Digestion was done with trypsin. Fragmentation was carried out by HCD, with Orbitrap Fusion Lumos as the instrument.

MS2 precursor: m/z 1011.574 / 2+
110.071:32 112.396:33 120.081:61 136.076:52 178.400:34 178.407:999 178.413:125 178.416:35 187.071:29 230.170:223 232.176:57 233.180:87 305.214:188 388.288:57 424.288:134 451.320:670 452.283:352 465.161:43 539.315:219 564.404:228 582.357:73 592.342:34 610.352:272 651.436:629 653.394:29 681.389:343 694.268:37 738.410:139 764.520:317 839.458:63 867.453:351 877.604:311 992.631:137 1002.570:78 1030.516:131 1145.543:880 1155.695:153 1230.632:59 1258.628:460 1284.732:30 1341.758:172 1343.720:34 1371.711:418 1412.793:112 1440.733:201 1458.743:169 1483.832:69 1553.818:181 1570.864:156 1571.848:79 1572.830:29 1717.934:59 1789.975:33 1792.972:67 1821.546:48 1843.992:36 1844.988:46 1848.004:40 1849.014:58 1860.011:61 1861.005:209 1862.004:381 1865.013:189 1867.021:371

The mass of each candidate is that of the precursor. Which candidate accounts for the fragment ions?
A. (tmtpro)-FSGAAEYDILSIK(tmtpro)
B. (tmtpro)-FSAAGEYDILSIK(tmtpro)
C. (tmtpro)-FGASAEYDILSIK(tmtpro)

The peptide is (tmtpro)-FSAAGEYDILSIK(tmtpro) (B).

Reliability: 99%
Fragment assignments:
ion	m/z
immonium F	120.081
immonium Y	136.076
internal GE	187.071
intact tag	305.214
a1	424.288
y1	451.320
b1	452.283
internal GEYD	465.161
b2	539.315
y2	564.404
a3	582.357
b3-H2O	592.342
b3	610.352
y3	651.436
a4	653.394
b4	681.389
b5	738.410
y4	764.520
a6	839.458
b6	867.453
y5	877.604
y6	992.631
parent-H2O^2+	1002.570
b7	1030.516
b8	1145.543
y7	1155.695
a9	1230.632
b9	1258.628
y8	1284.732
y9	1341.758
a10	1343.720
b10	1371.711
y10	1412.793
b11-H2O	1440.733
b11	1458.743
y11	1483.832
b12-H2O	1553.818
y12	1570.864